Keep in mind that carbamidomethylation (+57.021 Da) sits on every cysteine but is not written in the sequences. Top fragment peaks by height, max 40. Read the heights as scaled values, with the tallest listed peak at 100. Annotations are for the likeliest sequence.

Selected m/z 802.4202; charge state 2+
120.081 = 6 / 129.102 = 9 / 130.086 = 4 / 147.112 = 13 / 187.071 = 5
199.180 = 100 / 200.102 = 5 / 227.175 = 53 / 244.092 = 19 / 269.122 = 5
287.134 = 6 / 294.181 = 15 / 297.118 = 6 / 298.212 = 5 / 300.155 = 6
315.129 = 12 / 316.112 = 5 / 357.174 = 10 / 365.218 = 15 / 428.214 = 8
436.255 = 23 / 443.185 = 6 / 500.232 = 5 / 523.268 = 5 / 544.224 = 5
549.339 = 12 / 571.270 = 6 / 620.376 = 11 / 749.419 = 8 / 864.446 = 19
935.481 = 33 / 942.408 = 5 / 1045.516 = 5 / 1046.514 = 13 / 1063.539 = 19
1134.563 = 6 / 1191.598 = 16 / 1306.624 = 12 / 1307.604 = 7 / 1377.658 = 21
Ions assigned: 120.08 = imm. F, 129.10 = y(1)-H2O, 130.09 = y(1)-NH3, 147.11 = y(1), 187.07 = int. AD, 199.18 = a(2), 200.10 = int. AQ, 227.18 = b(2), 244.09 = int. ADG, 294.18 = y(2), 298.21 = b(3), 300.16 = int. IAD, 315.13 = int. QAD, 316.11 = int. ADE, 357.17 = int. IADG, 365.22 = y(3), 436.26 = y(4), 523.27 = y(10)-H2O^2+, 549.34 = y(5), 620.38 = y(6), 749.42 = y(7), 864.45 = y(8), 935.48 = y(9), 1046.51 = y(10)-NH3, 1063.54 = y(10), 1191.60 = y(12), 1306.62 = y(13), 1377.66 = y(14)
Suggested sequence: LIADGAQADEALAAFK (near certain, 99%)
Mods: none | Intensity explained: 87% | Cleavages seen: 13 of 15 | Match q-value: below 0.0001

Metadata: Digest: trypsin. Spectra from Q Exactive, fragmentation method HCD.